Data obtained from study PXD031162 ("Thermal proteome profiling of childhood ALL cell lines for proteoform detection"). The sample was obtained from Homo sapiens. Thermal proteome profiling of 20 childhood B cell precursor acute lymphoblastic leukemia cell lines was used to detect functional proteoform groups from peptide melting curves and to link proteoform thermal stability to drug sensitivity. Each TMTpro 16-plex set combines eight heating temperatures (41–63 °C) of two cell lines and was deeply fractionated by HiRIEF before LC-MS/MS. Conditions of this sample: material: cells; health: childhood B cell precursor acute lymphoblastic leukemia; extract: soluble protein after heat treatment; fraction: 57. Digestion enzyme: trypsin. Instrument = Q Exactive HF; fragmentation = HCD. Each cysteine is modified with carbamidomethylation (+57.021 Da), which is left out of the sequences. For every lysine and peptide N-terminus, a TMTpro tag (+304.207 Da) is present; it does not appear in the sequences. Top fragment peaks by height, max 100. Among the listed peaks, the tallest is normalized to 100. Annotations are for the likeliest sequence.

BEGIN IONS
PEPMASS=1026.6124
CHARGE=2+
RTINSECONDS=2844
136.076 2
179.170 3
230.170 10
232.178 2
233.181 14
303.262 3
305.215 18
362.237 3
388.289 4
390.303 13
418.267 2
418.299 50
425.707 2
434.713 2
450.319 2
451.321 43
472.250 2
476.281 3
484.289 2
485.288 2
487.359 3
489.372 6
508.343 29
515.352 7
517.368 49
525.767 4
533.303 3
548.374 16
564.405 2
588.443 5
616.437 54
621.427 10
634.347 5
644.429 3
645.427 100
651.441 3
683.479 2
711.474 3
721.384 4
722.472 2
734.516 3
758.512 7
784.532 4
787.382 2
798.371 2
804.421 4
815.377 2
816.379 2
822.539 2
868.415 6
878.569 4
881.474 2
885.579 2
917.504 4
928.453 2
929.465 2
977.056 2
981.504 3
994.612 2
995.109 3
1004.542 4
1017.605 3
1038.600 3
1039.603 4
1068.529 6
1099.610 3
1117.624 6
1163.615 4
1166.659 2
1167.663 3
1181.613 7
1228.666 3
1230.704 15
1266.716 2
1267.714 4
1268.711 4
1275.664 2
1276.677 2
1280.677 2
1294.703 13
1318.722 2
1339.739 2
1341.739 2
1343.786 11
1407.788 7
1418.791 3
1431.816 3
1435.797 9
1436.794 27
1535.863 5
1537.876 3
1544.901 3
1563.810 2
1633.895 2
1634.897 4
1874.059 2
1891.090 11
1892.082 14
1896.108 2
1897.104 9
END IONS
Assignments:
y1 451.321
y2 548.374
y3 645.427
y4 758.512
b1 362.237
b2 476.281
b3 533.303
b4 634.347
b5 721.384
b6 868.415
b7 981.504
b8 1068.529
b9 1181.613
b10 1294.703
b11 1407.788
b6-CH4SO 804.421
b7-CH4SO 917.504
b9-CH4SO 1117.624
b9-H2O 1163.615
b10-CH4SO 1230.704
b11-CH4SO 1343.786
prec-CH4SO++ 994.612
prec-H2O++ 1017.605
tag ion 305.215
prec-CH4SO++ isotope 995.109
Peptide: GNGTSM[Oxidation]ISLIIPPK
ID confidence: 90%
Could also be: none in contention
Modified residues: oxidation on M6
Precursor error: +7.6 ppm
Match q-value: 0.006
Source protein: Eukaryotic peptide chain release factor subunit 1 (ETF1, P62495)
Residues whose order the peaks leave open: none
Probable co-eluting peptide: LVVPATQCGSLIGK [z=2] - y2 508.343, b2 517.368, b3 616.437, y3 621.427, y4 734.516, b5 784.532, y6 878.569, b6 885.579, y7 1038.600, y8 1166.659, y11 1435.797